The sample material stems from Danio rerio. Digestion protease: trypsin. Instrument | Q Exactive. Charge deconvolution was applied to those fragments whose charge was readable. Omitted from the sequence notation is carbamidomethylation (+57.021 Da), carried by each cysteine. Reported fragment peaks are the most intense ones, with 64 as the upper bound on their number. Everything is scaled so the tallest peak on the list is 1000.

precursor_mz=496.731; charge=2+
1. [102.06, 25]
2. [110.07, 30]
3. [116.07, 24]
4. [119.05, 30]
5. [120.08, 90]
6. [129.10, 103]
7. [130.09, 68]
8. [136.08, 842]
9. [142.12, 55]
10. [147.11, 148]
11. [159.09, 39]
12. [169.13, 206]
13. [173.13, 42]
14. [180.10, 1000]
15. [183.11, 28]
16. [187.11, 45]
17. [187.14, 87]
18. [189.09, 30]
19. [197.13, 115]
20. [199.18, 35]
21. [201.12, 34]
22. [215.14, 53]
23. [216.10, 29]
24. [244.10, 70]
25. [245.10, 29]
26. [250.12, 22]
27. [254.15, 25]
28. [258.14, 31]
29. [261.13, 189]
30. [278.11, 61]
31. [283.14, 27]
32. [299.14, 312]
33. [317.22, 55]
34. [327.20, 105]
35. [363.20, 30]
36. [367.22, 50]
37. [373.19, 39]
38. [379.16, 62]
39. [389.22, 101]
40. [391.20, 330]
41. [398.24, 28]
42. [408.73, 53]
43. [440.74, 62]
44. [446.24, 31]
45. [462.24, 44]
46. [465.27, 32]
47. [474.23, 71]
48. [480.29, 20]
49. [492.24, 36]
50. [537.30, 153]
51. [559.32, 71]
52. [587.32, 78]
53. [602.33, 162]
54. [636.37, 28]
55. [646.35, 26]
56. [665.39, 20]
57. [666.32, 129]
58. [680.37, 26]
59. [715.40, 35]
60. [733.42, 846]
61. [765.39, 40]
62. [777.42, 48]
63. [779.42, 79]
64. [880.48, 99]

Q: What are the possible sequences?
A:
* YYGFAPM(ox)K (firm, 99%)

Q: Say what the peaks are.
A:
120.08  imm. F
129.10  y1-H2O
130.09  y1-NH3
136.08  imm. Y
147.11  y1
299.14  a2
327.20  y3-CH4SO
373.19  y3-H2O
391.20  y3
462.24  y4
602.33  y6-CH4SO
666.32  y6

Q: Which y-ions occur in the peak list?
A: y1, y3, y4 and y6.

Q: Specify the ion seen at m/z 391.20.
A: m/z: 391.20 | Ion: y3 | Description: the last 3 residues (PMK), charge 1+

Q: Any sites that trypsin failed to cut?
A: It has none.

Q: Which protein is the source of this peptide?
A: lysozyme (wu:fj19g03, A0A8M9QGP2), residues 281 to 288.